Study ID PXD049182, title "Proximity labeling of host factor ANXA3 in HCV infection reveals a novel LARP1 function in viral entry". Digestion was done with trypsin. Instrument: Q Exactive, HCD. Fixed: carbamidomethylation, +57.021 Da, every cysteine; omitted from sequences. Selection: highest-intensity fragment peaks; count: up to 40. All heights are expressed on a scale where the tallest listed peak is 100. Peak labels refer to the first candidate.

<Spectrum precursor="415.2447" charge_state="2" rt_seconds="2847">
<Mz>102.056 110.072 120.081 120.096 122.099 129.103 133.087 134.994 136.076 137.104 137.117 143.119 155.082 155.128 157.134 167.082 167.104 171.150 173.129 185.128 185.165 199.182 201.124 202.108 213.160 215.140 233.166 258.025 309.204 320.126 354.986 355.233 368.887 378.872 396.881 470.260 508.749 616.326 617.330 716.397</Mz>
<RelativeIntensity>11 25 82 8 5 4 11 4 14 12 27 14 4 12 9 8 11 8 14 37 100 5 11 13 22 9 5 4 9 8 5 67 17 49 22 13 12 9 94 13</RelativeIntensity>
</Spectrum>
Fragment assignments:
imm(F): 120.081
y1: 185.128
a2: 185.165
b2: 213.160
int FDG: 320.126
y3: 355.233
y4: 470.260
y5: 617.330
y6: 716.397
Candidate: LVFDGLR(+10.01), very high, 99%
Molecular formula: C32[13C]6H62N6[15N]4O10
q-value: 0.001
Source protein: Desmoplakin (DSP, P15924)
Precursor neutral mass: 828.475 Da